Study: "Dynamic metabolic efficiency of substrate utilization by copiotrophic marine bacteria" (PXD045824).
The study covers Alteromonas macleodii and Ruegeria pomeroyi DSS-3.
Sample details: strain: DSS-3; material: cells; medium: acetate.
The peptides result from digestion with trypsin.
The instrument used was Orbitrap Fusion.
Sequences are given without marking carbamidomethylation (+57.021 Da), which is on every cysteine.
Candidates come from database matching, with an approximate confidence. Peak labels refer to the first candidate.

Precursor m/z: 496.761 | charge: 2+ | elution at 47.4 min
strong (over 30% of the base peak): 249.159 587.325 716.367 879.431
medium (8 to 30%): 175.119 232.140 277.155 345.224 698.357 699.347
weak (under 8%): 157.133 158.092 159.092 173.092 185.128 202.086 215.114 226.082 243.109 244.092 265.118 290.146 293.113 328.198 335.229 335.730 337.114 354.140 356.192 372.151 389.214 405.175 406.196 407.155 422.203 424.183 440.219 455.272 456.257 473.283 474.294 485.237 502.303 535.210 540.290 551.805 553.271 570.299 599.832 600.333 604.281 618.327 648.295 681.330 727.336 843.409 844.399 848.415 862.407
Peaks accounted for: {"y6": 716.367, "y7": 879.431, "a2": 249.159, "y5": 587.325, "b2": 277.155, "y2": 232.140, "y6-H2O": 698.357, "y3": 345.224, "y1": 175.119, "y6-NH3": 699.347, "int. YE-CO": 265.118, "y4": 473.283, "int. YE": 293.113, "int. ENQ-H2O": 354.140, "y5-NH3": 570.299, "int. NQ": 243.109, "int. ENQ": 372.151, "int. EN-H2O": 226.082, "y7-NH3": 862.407, "y4-NH3": 456.257, "y1-NH3": 158.092, "y3-NH3": 328.198, "y2-NH3": 215.114, "y7++": 440.219, "int. EN": 244.092, "int. YENQ": 535.210, "int. NQL": 356.192, "int. YEN": 407.155, "int. ENQL": 485.237, "b5": 648.295, "y4-H2O": 455.272, "b3": 406.196}
Ranked matches:
1) IYENQLGR (almost certain)
Calculated mass: 991.5087 Da; Matched intensity: 90%; Cleavages seen: 7 of 7; Source protein: Metal-dependent carboxypeptidase (SPO2053, Q5LRS2); Protein positions: 289-296; Protein's organism: Ruegeria pomeroyi; Measured neutral mass: 991.507 Da; Order not fixed by the main ion series: none